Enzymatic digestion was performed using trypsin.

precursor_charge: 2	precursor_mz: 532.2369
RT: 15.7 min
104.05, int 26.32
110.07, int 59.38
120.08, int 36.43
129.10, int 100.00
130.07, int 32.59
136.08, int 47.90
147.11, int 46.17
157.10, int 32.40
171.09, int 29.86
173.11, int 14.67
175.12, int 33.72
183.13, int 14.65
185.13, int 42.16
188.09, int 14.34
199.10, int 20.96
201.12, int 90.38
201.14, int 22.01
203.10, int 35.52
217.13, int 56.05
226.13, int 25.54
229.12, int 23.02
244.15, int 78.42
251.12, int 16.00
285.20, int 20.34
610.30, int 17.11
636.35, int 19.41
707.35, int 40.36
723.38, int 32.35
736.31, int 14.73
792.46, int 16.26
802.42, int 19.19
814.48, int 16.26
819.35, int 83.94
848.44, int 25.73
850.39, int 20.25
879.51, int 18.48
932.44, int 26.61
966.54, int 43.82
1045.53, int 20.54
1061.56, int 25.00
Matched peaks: 175.12 y1, 819.35 y7, 932.44 y8, 104.05 immonium M
ID: MLGDDIEDR
P(correct): 90%
Mods: none
Molecular formula: C42H70N12O18S
Monoisotopic mass: 1062.4652 Da
Precursor mass error: -5.6 ppm
Share of listed intensity explained: 13%
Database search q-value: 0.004
Residues the ladder does not order: G3-D8